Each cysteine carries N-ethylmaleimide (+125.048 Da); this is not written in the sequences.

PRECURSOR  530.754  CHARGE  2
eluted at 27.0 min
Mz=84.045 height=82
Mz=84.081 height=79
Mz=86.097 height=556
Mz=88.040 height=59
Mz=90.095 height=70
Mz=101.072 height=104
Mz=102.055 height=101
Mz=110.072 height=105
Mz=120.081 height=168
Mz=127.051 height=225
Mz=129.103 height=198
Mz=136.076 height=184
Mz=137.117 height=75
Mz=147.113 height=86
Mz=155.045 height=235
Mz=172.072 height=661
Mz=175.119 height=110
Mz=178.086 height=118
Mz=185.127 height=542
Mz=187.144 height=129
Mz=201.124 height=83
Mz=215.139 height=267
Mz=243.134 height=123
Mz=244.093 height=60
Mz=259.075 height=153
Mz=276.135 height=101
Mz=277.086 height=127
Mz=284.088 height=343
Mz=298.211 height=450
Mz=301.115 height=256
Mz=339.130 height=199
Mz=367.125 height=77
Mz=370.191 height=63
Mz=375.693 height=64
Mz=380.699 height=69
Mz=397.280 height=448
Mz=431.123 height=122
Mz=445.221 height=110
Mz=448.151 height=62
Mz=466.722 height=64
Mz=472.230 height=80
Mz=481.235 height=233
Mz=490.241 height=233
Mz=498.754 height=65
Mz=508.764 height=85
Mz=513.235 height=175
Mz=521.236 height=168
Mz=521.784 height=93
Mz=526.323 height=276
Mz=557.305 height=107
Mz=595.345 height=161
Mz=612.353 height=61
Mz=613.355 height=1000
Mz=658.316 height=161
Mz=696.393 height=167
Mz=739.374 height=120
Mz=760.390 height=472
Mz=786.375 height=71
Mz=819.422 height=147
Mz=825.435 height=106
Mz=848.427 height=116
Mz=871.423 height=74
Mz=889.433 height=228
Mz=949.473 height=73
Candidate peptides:
1) GNEM[Oxidation]SEVLR[Label:13C(6)15N(4)] 99%
PTMs: oxidation on M4 and a heavy SILAC label on R9
Molecular formula: C35[13C]6H71N9[15N]4O17S
Theoretical neutral mass: 1059.4894 Da
Share of listed intensity explained: 60%
Bond coverage: 7 of 8
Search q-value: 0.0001
Peak annotations:
imm. E-H2O	84.045
imm. L/I	86.097
imm. E	102.055
b2-NH3	155.045
b2	172.072
y1	185.127
internal NE	244.093
internal EM[Oxidation]-H2O	259.075
internal EM[Oxidation]	277.086
b3-NH3	284.088
y2	298.211
b3	301.115
y6++	380.699
y3	397.280
b4-NH3	431.123
y7++	445.221
b4	448.151
precursor-CH4SO++	498.754
y4	526.323
y5-H2O	595.345
y5	613.355
y6-CH4SO	696.393
y6	760.390
y7-CH4SO	825.435
y7-H2O	871.423
y7	889.433

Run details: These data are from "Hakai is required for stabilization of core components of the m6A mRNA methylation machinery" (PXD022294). Source organism: Drosophila melanogaster. Conditions of this sample: strain: S2R+; material: cells; silac mix: Hakai knockdown (heavy) vs lacZ control knockdown (light), forward. For digestion, trypsin was used. These are HCD spectra acquired on Q Exactive Plus.